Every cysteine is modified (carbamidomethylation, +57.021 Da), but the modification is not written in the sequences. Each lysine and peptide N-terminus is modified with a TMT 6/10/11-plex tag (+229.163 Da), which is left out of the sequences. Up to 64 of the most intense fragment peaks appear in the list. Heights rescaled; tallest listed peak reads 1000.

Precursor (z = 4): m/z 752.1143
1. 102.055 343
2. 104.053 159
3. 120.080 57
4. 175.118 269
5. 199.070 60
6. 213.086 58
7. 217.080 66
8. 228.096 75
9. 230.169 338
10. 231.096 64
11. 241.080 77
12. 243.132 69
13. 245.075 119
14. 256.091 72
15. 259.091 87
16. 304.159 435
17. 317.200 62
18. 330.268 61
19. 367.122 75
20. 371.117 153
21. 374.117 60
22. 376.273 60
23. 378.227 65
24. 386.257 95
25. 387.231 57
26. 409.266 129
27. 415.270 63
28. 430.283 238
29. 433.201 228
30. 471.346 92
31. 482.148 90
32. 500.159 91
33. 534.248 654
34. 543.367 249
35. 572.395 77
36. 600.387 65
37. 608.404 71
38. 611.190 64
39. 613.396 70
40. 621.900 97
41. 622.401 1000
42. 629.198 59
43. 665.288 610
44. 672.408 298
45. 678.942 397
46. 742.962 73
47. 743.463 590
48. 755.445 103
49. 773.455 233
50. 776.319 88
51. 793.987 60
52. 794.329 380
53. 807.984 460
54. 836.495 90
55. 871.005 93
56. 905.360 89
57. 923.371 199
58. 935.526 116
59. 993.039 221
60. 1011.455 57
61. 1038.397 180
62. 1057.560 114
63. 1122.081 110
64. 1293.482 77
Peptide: SLLETIKLEEGS(ph)EDEEMTEER
Posterior probability: 99%
Backbone bonds with an ion: 18 of 20; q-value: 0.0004; Protein match: Ankyrin-3 isoform X1 (ank3b, A0AC58GX00); Species: Danio rerio; Neutral mass: 3004.428 Da; Order not shown by the fragments: I6-K7, S12-E13
Peak assignments:
175.118,y1
304.159,y2
433.201,y3
534.248,y4
665.288,y5
794.329,y6
923.371,y7
1038.397,y8
317.200,b1
430.283,b2
543.367,b3
672.408,b4
773.455,b5
622.401,b7++
678.942,b8++
743.463,b9++
807.984,b10++
836.495,b11++
776.319,y6-H2O
905.360,y7-H2O
1293.482,y11-H3PO4
1011.455,y15-H3PO4++
755.445,b5-H2O
613.396,b7-H2O++
871.005,b12-H3PO4++
935.526,b13-H3PO4++
993.039,b14-H3PO4++
1057.560,b15-H3PO4++
1122.081,b16-H3PO4++
213.086,int(ET-H2O)
217.080,int(ED-CO)
231.096,int(ET)
241.080,int(EE-H2O)
243.132,int(LE)
245.075,int(ED)
259.091,int(EE)
374.117,int(EDE)
471.346,int(IK)
572.395,int(TIK)
600.387,int(KLE)
102.055,imm E
104.053,imm M
230.169,whole tag

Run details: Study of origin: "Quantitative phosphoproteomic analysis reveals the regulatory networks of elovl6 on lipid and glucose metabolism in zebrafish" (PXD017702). Taxonomy: Danio rerio. Sample conditions: material: liver; extract: IMAC phosphopeptide enrichment; tmt mix: wild type and elovl6 knockout livers. Cleaved with trypsin. The mass spectrometer used was Q Exactive Plus, with HCD as the fragmentation method.